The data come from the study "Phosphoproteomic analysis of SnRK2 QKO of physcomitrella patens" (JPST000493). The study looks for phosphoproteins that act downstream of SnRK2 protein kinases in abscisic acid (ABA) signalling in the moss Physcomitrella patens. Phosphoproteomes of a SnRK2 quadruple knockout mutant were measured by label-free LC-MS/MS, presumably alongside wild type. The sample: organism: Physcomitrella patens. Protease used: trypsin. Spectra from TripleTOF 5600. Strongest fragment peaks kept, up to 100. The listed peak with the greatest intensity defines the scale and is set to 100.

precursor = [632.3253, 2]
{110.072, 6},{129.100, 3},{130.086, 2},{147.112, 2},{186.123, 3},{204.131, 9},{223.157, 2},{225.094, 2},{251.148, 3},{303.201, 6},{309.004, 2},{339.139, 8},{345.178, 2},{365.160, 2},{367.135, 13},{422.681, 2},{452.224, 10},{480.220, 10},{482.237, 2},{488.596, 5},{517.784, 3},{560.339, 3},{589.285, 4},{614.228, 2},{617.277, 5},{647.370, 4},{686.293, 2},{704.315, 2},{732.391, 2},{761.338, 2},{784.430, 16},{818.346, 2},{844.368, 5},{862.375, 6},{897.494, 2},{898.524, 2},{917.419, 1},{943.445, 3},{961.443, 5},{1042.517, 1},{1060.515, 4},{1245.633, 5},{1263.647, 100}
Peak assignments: 110.072 immonium H, 129.100 y1-H2O, 130.086 y1-NH3, 147.112 y1, 186.123 y2-H2O, 204.131 y2, 303.201 y3, 339.139 a4, 345.178 internal SGTV, 367.135 b4, 422.681 b9-H2O^2, 452.224 a5, 480.220 b5, 517.784 y10^2, 560.339 y6, 589.285 a6, 617.277 b6, 647.370 y7, 686.293 b7-H2O, 704.315 b7, 761.338 b8, 784.430 y8, 844.368 b9-H2O, 862.375 b9, 943.445 b10-H2O, 961.443 b10, 1042.517 b11-H2O, 1060.515 b11, 1263.647 parent
Proposed peptide: GGDHIHSGTVVGK 0.50; or GGDHLHSGTVVGK 0.50
Leucine and isoleucine cannot be told apart here.